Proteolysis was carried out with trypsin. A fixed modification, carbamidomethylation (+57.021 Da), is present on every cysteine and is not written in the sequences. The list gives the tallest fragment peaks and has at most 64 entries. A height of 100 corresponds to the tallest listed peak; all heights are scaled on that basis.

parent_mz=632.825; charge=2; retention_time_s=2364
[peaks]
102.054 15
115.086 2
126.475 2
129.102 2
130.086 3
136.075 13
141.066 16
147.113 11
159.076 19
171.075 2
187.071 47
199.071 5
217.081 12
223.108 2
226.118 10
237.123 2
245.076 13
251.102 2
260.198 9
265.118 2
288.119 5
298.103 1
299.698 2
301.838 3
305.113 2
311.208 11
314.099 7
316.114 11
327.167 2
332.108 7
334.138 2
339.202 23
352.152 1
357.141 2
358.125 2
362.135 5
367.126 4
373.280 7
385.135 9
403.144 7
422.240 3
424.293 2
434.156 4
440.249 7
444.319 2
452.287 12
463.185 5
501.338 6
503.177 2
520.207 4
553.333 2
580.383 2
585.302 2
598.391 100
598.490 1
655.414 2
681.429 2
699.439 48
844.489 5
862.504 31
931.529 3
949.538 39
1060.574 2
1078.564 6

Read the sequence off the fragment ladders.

The precursor at m/z 632.825, charge 2+, has a neutral mass of 1263.635 Da.

y ladder, starting at 19.018 for water plus a proton, read from the C-terminus:
y1 147.113: +128.095 = K
y2 260.198: +113.085 = L/I
y3 373.280: +113.082 = L/I
y4 444.319: +71.039 = A
y5 501.338: +57.019 = G
y6 598.391: +97.053 = P
y7 699.439: +101.048 = T
y8 862.504: +163.065 = Y
y9 949.538: +87.034 = S
y10 1078.564: +129.026 = E
MH+ exceeds the last y ion by 186.08, corresponding to tentatively W, or A + D, or E + G, order unknown

Reading from the N-terminal end, the b series starts at a proton (1.007):
b? 187.071: +186.064 = tentatively W, or A + D, or E + G, order unknown
b? 316.114: +129.043 = E
b? 403.144: +87.030 = S

These singly charged ions give only part of the sequence: <186.064>ESYTPGALLK. Mass does not tell L from I, so L stands for either.

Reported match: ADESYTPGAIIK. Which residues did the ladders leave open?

186.064 = AD (calculated 186.064)
The whole peptide comes to 1263.635 Da, against 1263.635 measured.

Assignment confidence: 99%
What each peak is: 102.05 imm E; 129.10 y1-H2O; 130.09 y1-NH3; 136.08 imm Y; 147.11 y1; 159.08 a2; 187.07 b2; 199.07 int ES-H2O; 217.08 int ES; 223.11 int SY-CO; 226.12 int PGA; 237.12 int YT-CO; 245.08 int DE; 251.10 int SY; 260.20 y2; 265.12 int YT; 288.12 a3; 298.10 b3-H2O; 299.70 y6 2+; 314.10 int DES-H2O; 316.11 b3; 327.17 int TPGA; 332.11 int DES; 334.14 int SYT-H2O; 339.20 int PGAI; 352.15 int SYT; 373.28 y3; 385.14 b4-H2O; 403.14 b4; 444.32 y4; 452.29 int PGAII; 501.34 y5; 598.39 y6; 681.43 y7-H2O; 699.44 y7; 844.49 y8-H2O; 862.50 y8; 931.53 y9-H2O; 949.54 y9; 1060.57 y10-H2O; 1078.56 y10